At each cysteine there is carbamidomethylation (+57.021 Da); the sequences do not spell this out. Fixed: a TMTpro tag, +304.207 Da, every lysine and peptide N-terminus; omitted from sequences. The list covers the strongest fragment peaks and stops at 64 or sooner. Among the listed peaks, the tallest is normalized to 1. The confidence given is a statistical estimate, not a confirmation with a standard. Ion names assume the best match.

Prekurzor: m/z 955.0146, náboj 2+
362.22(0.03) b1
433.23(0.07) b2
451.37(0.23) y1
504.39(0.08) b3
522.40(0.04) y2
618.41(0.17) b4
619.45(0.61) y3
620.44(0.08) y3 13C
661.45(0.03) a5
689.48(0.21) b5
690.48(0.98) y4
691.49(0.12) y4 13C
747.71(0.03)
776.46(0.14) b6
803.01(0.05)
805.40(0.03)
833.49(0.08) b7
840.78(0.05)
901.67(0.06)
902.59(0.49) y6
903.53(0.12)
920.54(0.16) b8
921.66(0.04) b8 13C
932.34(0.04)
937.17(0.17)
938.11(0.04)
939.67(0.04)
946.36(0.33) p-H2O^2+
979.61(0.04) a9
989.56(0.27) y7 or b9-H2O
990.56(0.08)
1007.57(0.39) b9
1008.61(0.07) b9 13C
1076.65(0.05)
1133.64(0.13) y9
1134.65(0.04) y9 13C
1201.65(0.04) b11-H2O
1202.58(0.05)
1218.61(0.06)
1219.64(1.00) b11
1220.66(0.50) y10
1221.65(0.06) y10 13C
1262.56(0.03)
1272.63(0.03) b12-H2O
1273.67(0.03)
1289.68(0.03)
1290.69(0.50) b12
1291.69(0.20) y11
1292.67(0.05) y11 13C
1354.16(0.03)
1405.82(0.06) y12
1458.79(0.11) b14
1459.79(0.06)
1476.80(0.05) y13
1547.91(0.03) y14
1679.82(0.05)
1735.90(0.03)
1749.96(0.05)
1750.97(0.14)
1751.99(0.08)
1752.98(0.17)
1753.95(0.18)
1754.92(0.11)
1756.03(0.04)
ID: GAANASGSSPDAPAK, probability 0.99
Elemental formula: C68[13C]14H135N19[15N]4O28; Error: -2.7 ppm; Matched intensity: 80%; Bonds covered: 13 of 14; From protein: Triple functional domain protein (TRIO, O75962); Position in protein: 2421-2435; Protein's organism: Homo sapiens; Residues whose order the peaks leave open: P10-D11

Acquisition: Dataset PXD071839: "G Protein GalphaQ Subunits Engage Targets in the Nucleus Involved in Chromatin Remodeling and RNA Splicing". Sample species: Homo sapiens. Experimental condition: strain: HEK293A; material: cells; extract: streptavidin pulldown of biotinylated proteins; multiplexed conditions: Galphaq(Q209L)-TurboID, Galphaq(wild type)-TurboID, TurboID-CaaX control. The digesting enzyme was trypsin. Precursors were fragmented using CID; instrument: Orbitrap Fusion. Fragment tolerance: 0.5 m/z.